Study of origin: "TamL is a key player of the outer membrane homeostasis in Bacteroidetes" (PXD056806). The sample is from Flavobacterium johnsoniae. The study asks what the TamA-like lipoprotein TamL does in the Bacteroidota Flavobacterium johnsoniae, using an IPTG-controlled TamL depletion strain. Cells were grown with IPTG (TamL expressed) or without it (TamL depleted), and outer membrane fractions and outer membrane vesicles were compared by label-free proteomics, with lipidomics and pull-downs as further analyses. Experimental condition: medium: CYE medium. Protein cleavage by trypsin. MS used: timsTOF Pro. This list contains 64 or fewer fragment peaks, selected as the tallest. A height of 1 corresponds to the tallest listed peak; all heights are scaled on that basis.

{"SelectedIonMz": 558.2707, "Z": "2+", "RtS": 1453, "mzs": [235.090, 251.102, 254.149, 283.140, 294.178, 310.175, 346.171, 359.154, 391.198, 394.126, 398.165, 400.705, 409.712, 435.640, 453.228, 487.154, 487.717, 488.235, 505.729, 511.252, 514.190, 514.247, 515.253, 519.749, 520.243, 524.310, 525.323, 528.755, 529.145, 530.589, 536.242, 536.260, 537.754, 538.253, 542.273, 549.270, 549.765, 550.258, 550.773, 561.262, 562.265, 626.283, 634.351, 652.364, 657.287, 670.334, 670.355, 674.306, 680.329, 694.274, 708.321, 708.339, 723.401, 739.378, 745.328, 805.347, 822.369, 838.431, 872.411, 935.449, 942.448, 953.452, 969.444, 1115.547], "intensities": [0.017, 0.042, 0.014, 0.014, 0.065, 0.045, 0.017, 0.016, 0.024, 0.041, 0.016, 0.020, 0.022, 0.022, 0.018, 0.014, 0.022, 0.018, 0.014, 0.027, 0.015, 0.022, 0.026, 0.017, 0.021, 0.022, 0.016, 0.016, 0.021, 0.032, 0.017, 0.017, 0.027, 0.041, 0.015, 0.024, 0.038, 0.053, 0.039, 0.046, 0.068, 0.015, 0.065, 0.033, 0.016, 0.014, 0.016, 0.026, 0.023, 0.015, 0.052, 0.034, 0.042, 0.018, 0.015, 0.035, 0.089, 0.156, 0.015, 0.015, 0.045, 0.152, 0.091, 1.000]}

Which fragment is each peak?
294.178 → y2 +FK
872.411 → y7
561.262 → b5
708.339 → b6 +F
822.369 → b7 +N
969.444 → b8 +F
391.198 → y3-NH3
805.347 → b7-NH3
680.329 → a6
549.270 → precursor-H2O(2+)
549.765 → precursor-NH3(2+)
1115.547 → precursor

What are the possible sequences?
#1 RSTTDFNFK [high]
Probable co-eluting peptide: YDDAQTIYK [z=2] - y2 310.175, b3 394.126, y4 524.310, y5 652.364, y6 723.401, y7 838.431, y8 953.452